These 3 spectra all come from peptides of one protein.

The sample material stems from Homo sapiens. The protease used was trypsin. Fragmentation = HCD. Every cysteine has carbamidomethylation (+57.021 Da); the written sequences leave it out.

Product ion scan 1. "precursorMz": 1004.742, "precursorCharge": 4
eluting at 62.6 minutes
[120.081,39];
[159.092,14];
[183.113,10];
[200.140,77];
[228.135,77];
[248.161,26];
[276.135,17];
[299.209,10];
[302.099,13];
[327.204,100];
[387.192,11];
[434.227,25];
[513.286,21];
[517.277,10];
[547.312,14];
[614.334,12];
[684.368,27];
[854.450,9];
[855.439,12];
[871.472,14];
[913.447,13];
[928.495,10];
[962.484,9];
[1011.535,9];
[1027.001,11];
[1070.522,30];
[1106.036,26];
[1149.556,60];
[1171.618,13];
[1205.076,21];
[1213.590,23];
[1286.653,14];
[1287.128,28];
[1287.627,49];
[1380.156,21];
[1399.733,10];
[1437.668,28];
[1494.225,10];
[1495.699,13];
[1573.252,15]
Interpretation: NLVWTSGISALDGEFQSASEVDFYIDKDMIHIADTK (confident)
Labelled peaks: 120.081 = imm(F) | 159.092 = imm(W) | 200.140 = a2 | 228.135 = b2 | 248.161 = y2 | 276.135 = int(FQ) | 299.209 = a3 | 302.099 = int(DGE) | 327.204 = b3 | 387.192 = int(SALD) | 434.227 = y4 | 513.286 = b4 | 547.312 = y5 | 614.334 = b5 | 684.368 = y6 | 854.450 = b8-NH3 | 855.439 = y14++ | 871.472 = b8 | 928.495 = y8 | 962.484 = y16++ | 1011.535 = b10-H2O | 1027.001 = y17++ | 1070.522 = y18++ | 1106.036 = y19++ | 1149.556 = y20++ | 1171.618 = y10 | 1205.076 = y21-NH3++ | 1213.590 = y21++ | 1286.653 = y11 | 1287.128 = y22++ | 1287.627 = y22++ iso1 | 1380.156 = y24++ | 1399.733 = y12 | 1437.668 = y25++ | 1494.225 = y26++ | 1573.252 = y28++

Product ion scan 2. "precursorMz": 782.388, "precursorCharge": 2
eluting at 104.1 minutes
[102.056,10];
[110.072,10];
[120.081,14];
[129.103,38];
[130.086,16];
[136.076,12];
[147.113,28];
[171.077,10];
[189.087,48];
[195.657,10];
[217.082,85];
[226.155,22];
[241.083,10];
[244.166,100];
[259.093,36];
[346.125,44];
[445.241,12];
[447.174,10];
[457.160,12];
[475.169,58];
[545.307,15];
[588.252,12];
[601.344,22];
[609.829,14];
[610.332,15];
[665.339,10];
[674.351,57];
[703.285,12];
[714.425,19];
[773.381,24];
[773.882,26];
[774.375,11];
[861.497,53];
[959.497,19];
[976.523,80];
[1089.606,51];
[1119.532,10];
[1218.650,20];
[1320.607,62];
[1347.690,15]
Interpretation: SEEEIDFLRSNPK (confident)
Labelled peaks: 102.056 = imm(E) | 120.081 = imm(F) | 129.103 = y1-H2O | 130.086 = y1-NH3 | 147.113 = y1 | 189.087 = a2 | 217.082 = b2 | 226.155 = y2-H2O | 241.083 = int(EE-H2O) | 244.166 = y2 | 259.093 = int(EE) | 346.125 = b3 | 445.241 = y4 | 447.174 = a4 | 457.160 = b4-H2O | 475.169 = b4 | 545.307 = y9++ | 588.252 = b5 | 601.344 = y5 | 609.829 = y10++ | 610.332 = y10++ iso1 | 665.339 = y11-H2O++ | 674.351 = y11++ | 703.285 = b6 | 714.425 = y6 | 773.381 = parent-H2O++ | 773.882 = parent-H2O++ iso1 | 861.497 = y7 | 959.497 = y8-NH3 | 976.523 = y8 | 1089.606 = y9 | 1119.532 = b9 | 1218.650 = y10 | 1320.607 = b11 | 1347.690 = y11

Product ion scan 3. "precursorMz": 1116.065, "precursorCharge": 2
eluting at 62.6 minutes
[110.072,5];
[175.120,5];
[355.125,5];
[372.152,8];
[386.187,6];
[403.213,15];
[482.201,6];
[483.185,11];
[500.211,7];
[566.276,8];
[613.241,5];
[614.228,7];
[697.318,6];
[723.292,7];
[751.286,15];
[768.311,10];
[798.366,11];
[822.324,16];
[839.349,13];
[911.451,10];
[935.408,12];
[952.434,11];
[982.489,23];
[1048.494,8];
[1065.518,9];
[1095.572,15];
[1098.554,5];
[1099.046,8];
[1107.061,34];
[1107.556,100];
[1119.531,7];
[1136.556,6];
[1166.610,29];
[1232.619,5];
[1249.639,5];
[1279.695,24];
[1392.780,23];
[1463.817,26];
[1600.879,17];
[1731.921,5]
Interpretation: QNEQMHALLAIALTMYPMR (confident)
Labelled peaks: 110.072 = imm(H) | 175.120 = y1 | 355.125 = b3-NH3 | 372.152 = b3 | 386.187 = y3-NH3 | 403.213 = y3 | 482.201 = b4-H2O | 483.185 = b4-NH3 | 500.211 = b4 | 566.276 = y4 | 613.241 = b5-H2O | 614.228 = b5-NH3 | 697.318 = y5 | 751.286 = b6-NH3 | 768.311 = b6 | 798.366 = y6 | 822.324 = b7-NH3 | 839.349 = b7 | 911.451 = y7 | 935.408 = b8-NH3 | 952.434 = b8 | 982.489 = y8 | 1048.494 = b9-NH3 | 1065.518 = b9 | 1095.572 = y9 | 1107.061 = parent-H2O++ | 1107.556 = parent-NH3++ | 1119.531 = b10-NH3 | 1136.556 = b10 | 1166.610 = y10 | 1232.619 = b11-NH3 | 1249.639 = b11 | 1279.695 = y11 | 1392.780 = y12 | 1463.817 = y13 | 1600.879 = y14 | 1731.921 = y15

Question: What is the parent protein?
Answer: Eukaryotic translation initiation factor 3 subunit L (EIF3L, Q9Y262).

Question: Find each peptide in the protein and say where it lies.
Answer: SEEEIDFLRSNPK (208-220), QNEQMHALLAIALTMYPMR (363-381), NLVWTSGISALDGEFQSASEVDFYIDKDMIHIADTK (499-534).

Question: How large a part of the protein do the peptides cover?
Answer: They account for 68 of the protein's 564 residues (12%).